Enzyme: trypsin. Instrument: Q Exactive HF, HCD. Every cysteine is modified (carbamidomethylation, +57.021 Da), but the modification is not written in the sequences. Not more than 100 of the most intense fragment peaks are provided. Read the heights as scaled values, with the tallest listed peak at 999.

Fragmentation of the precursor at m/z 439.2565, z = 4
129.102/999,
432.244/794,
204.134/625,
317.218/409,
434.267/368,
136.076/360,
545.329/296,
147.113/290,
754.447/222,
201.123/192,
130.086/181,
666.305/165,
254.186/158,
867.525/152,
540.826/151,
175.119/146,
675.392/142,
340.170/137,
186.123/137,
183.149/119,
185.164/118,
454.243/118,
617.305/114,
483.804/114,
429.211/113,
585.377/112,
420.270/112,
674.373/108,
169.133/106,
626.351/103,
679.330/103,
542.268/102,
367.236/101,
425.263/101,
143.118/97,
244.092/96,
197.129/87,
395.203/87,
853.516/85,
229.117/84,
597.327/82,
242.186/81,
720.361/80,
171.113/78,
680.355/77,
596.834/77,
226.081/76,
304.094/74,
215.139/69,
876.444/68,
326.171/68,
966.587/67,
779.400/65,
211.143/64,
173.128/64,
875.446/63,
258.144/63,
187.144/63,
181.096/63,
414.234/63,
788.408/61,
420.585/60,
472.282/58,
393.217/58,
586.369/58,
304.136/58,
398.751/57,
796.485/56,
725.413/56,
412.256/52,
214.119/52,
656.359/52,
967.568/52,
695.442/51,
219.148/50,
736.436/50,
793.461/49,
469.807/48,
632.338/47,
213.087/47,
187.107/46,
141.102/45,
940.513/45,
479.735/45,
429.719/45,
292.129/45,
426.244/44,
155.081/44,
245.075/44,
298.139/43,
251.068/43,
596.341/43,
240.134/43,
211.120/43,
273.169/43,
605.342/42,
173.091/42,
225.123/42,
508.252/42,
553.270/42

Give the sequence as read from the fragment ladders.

The neutral mass calculated from the precursor m/z 439.2565 and charge 4+ is 1752.997 Da.

y series, C-terminal residue first, counted from water plus a proton (19.018):
y1 147.113: +128.095 = K
y2 204.134: +57.021 = G
y3 317.218: +113.084 = L/I
y4 432.244: +115.026 = D
y5 545.329: +113.085 = L/I
y6 674.373: +129.044 = E
y7 788.408: +114.035 = N
From the last y ion to the whole peptide (MH+): 965.60 = a gap of unknown composition

Starting from a proton (1.007), the b series reads from the N-terminus:
b2 242.186: +241.179 = tentatively K + L/I, order unknown
b? 695.442: +453.256 = a gap of unknown composition
b? 796.485: +101.043 = T
b? 867.525: +71.040 = A
b? 966.587: +99.062 = V

Sequence with mass gaps: (241.179 Da)(453.256 Da)TAVNELDLGK. Read L as L or I.

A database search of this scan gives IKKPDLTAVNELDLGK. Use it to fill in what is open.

- IK: calculated 241.179, observed 241.179
- KPDL: calculated 453.259, observed 453.256
Whole peptide: calculated 1752.999 Da, measured 1752.997.

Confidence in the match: 99%
Ions assigned:
129.102	y1-H2O
432.244	y4
204.134	y2
317.218	y3
434.267	b8^2
545.329	y5
147.113	y1
130.086	y1-NH3
867.525	b8
540.826	b10^2
186.123	y2-H2O
483.804	b9^2
674.373	y6
425.263	b8-H2O^2
597.327	int(PDLTAV)
242.186	b2
596.834	b11-NH3^2
326.171	int(PDL)
966.587	b9
414.234	y4-H2O
788.408	y7
398.751	b7^2
796.485	b7
656.359	y6-H2O
695.442	b6
187.107	y2-NH3
940.513	y9-H2O
596.341	b11-H2O^2
273.169	y5^2
605.342	b11^2